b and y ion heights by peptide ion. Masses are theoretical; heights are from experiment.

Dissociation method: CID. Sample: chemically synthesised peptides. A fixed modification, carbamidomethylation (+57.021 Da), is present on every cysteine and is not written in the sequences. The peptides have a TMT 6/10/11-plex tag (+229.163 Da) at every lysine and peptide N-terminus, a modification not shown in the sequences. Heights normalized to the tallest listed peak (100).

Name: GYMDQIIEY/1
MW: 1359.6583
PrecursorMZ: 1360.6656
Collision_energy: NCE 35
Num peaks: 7
450.255 5 b2
581.295 7 b3
696.322 79 b4
824.381 61 b5
937.465 84 b6
1050.549 78 b7
1179.592 100 b8

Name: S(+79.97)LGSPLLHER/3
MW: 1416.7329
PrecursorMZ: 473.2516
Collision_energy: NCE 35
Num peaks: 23
175.119 9 y1
221.114 9 y3²⁺
277.656 12 y4²⁺
304.162 13 y2
334.198 2 y5²⁺
382.724 100 y6²⁺
397.169 6 b1
426.240 17 y7²⁺
441.220 86 y3
454.751 79 y8²⁺
510.253 2 b2
511.293 12 y9²⁺
554.305 58 y4
557.797 8 b8²⁺
567.274 11 b3
622.318 14 b9²⁺
654.306 17 b4
667.389 16 y5
751.359 2 b5
764.441 14 y6
851.473 1 y7
864.443 16 b6
977.527 3 b7

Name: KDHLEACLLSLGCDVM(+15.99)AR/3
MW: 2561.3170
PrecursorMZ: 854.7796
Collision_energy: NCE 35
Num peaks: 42
351.731 22 b2²⁺
393.191 1 y3
420.261 8 b3²⁺
476.803 15 b4²⁺
492.260 8 y4
541.324 33 b5²⁺
569.273 3 y10²⁺
576.843 30 b6²⁺
587.428 7 b1
607.287 4 y5
625.815 3 y11²⁺
656.858 58 b7²⁺
702.455 16 b2
705.831 7 y12²⁺
713.400 92 b8²⁺
741.349 7 y13²⁺
767.317 16 y6
769.942 100 b9²⁺
805.870 44 y14²⁺
813.458 60 b10²⁺
824.339 71 y7
839.514 23 b3
862.412 11 y15²⁺
870.000 16 b11²⁺
898.511 23 b12²⁺
930.942 4 y16²⁺
937.423 23 y8
952.598 4 b4
978.526 10 b13²⁺
988.455 11 y17²⁺
1024.455 41 y9
1036.039 40 b14²⁺
1081.641 11 b5
1085.574 14 b15²⁺
1137.539 22 y10
1152.678 3 b6
1159.091 7 b16²⁺
1194.610 14 b17²⁺
1250.623 7 y11
1410.654 5 y12
1481.691 5 y13
1860.876 3 y16

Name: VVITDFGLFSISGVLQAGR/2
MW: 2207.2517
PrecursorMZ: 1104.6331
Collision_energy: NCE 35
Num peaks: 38
329.239 15 b1
428.307 36 b2
431.236 6 y4
494.283 2 y10²⁺
541.391 32 b3
544.320 15 y5
567.817 4 y11²⁺
624.359 6 y12²⁺
642.439 21 b4
643.389 9 y6
652.870 6 y13²⁺
700.410 15 y7
726.404 6 y14²⁺
757.466 96 b5
787.442 43 y8
834.441 6 y16²⁺
890.983 11 y17²⁺
900.526 26 y9
904.534 40 b6
940.517 11 y18²⁺
961.556 34 b7
987.558 47 y10
1074.640 57 b8
1134.627 45 y11
1221.708 36 b9
1247.711 19 y12
1304.732 40 y13
1308.740 26 b10
1421.824 9 b11
1451.801 100 y14
1508.856 9 b12
1565.878 4 b13
1566.828 23 y15
1664.946 9 b14
1667.875 36 y16
1778.030 4 b15
1780.959 28 y17
1880.028 30 y18

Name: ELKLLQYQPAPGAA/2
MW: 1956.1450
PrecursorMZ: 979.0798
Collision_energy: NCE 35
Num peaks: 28
315.166 8 y4
359.213 5 b1
386.203 3 y5
472.297 7 b2
483.256 16 y6
611.315 10 y7
673.926 10 b7²⁺
737.955 77 b8²⁺
743.435 15 y12²⁺
774.378 7 y8
786.482 13 b9²⁺
799.977 10 y13²⁺
822.000 100 b10²⁺
829.555 10 b3
870.527 18 b11²⁺
899.037 41 b12²⁺
902.437 10 y9
934.556 49 b13²⁺
942.639 38 b4
1015.521 5 y10
1055.723 11 b5
1128.605 10 y11
1183.781 15 b6
1346.845 20 b7
1474.903 69 b8
1485.863 3 y12
1598.947 7 y13
1642.993 26 b10

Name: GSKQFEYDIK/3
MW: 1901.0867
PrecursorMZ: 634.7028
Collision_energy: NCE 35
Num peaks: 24
287.192 1 b1
366.244 4 b3²⁺
374.224 2 b2
376.276 16 y1
430.274 11 b4²⁺
489.360 72 y2
503.808 15 b5²⁺
568.329 47 b6²⁺
586.313 3 y7²⁺
604.387 16 y3
649.861 10 b7²⁺
707.374 100 b8²⁺
731.482 4 b3
763.916 11 b9²⁺
764.942 6 y8²⁺
767.450 23 y4
808.458 5 y9²⁺
859.540 2 b4
896.493 7 y5
1006.609 1 b5
1043.561 5 y6
1135.651 2 b6
1171.620 1 y7
1413.741 3 b8